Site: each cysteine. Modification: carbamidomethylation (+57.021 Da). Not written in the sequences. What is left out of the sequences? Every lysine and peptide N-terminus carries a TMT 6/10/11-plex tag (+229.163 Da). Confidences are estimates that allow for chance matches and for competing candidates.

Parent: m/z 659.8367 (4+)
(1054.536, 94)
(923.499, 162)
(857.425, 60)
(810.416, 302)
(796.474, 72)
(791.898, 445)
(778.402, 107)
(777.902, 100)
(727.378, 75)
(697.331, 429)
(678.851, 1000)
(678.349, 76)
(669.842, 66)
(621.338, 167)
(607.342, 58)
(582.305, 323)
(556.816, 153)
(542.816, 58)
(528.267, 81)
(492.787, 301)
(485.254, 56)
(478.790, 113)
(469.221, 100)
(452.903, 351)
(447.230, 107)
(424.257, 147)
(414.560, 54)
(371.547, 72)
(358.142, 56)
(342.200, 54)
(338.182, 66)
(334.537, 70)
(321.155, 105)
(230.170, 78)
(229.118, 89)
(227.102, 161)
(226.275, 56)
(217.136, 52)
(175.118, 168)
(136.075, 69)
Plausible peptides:
#1 MKEHQEDPEMLIDLMYR: high
Elemental formula: C109[13C]8H188N26[15N]2O34S3
Calculated mass: 2635.3214 Da
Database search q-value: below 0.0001
Fragment assignments: Imm-Y (136.075); y1 (175.118); int(PE) (227.102); int(ID) (229.118); whole tag (230.170); y2-NH3 (321.155); y2 (338.182); int(LID) (342.200); int(PEM) (358.142); b5+++ (371.547); b6+++ (414.560); b3++ (424.257); b7+++ (452.903); y3 (469.221); b8+++ (485.254); b4++ (492.787); b9+++ (528.267); b5++ (556.816); y4 (582.305); b6++ (621.338); b7-H2O++ (669.842); b7++ (678.851); y5 (697.331); b8++ (727.378); b9++ (791.898); y6 (810.416); b10++ (857.425); y7 (923.499); y8 (1054.536)

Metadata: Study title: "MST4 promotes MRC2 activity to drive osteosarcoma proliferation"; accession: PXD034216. The sample was obtained from Homo sapiens. Sample conditions: strain: SaOS-2; material: osteosarcoma cells; tmt mix: MST4 overexpression and empty vector control, three replicates each. Protein cleavage by trypsin. Spectra from Orbitrap Fusion, fragmentation method HCD.